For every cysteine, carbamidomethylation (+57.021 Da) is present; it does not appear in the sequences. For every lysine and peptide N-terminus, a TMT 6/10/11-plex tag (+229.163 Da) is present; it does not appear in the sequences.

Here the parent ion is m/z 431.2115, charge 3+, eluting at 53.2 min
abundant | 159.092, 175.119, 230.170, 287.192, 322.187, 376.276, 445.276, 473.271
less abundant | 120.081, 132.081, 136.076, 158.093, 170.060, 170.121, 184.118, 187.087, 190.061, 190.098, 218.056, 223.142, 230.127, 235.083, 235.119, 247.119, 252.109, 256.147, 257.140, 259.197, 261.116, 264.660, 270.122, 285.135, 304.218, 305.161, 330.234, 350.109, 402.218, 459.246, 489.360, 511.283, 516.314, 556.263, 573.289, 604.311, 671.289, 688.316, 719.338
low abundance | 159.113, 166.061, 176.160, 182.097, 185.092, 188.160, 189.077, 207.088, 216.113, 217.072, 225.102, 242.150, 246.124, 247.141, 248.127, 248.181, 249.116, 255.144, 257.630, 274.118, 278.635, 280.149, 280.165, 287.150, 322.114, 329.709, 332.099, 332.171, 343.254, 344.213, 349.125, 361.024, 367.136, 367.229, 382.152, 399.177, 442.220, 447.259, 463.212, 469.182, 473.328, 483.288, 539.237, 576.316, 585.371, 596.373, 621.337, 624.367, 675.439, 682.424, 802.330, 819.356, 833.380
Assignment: GWMDNHFR
Conf.: very strong, 99%
Next best: none in contention
Calculated monoisotopic mass: 1290.6131 Da
Explained intensity: 53%
Bond coverage: 7 of 7
Protein match: Apolipoprotein C-III (Apoc3, P33622)
Position in protein: 61-68
Protein's organism: Mus musculus
Stretches of unproven order: none
Peak identities: y1 (175.119) | y2 (322.187) | y3 (459.246) | y3^2 (230.127) | y4 (573.289) | y4^2 (287.150) | y5 (688.316) | y6 (819.356) | b1 (287.192) | b2 (473.271) | b3 (604.311) | b4 (719.338) | b5 (833.380) | y1-17 (158.093) | y2-17 (305.161) | y3-17 (442.220) | y4-17 (556.263) | y4-17^2 (278.635) | y5-17 (671.289) | y6-17 (802.330) | a1 (259.197) | a2 (445.276) | a3 (576.316) | internal-NH (252.109) | internal-HF-28 (257.140) | internal-HF (285.135) | internal-DNH (367.136) | internal-NHF (399.177) | immonium F (120.081) | immonium W (159.092) | tag ion (230.170)

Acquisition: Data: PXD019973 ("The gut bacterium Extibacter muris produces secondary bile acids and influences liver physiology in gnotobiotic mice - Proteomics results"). The specimen is from Mus musculus. The protease here was trypsin. Mass spectrometer: Q Exactive HF.